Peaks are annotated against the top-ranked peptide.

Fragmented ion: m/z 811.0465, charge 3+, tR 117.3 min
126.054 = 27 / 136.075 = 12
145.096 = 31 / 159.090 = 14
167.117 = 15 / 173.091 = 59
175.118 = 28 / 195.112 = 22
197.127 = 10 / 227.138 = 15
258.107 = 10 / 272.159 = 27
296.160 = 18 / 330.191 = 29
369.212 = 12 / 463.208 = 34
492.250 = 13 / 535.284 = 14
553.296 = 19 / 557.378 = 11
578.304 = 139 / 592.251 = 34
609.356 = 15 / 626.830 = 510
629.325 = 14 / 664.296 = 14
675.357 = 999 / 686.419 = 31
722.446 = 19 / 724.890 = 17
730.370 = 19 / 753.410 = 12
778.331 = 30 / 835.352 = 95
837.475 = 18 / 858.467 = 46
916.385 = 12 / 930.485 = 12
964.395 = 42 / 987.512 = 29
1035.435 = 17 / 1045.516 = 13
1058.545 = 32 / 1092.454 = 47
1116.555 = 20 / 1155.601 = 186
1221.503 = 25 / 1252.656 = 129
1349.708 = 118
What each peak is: y1 (175.118), y3 (463.208), y4 (592.251), y5 (778.331), y6 (835.352), y7 (964.395), y8 (1035.435), y9 (1092.454), y10 (1221.503), b6 (553.296), b8 (753.410), b6-H2O (535.284), imm. W (159.090)
Candidate sequences: {"GSPPTITVIDTQEGAEGWEC[Carbamidomethyl]QR": "90%"}
Monoisotopic mass: 2430.1122 Da | Precursor error: +2.3 ppm | Bond coverage: 11 of 21 | Protein match: Serine/threonine-protein kinase PknH (pknH, P9WI71) | Location: 568-589 | Protein's organism: Mycobacterium tuberculosis | Residues the ladder does not order: G1-I6, T7-V8, I9-Q12, C20-Q21
Likely co-fragmented peptide: TAVPPPAEGDEVAVLR/2 at m/z 810.93, with b2 (173.091), b3 (272.159), b4 (369.212), y5 (557.378), y6 (686.419), y8 (858.467), y9 (987.512), y10 (1058.545), y11 (1155.601), y12 (1252.656), y13 (1349.708)

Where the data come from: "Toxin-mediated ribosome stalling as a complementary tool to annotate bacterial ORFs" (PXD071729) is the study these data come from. The biological material was derived from Mycobacterium tuberculosis H37Rv. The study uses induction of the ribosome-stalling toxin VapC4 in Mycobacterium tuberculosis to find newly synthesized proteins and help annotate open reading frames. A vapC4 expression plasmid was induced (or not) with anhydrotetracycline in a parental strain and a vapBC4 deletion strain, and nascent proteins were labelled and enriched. Proteins were digested with trypsin. For these measurements the instrument was Orbitrap Eclipse.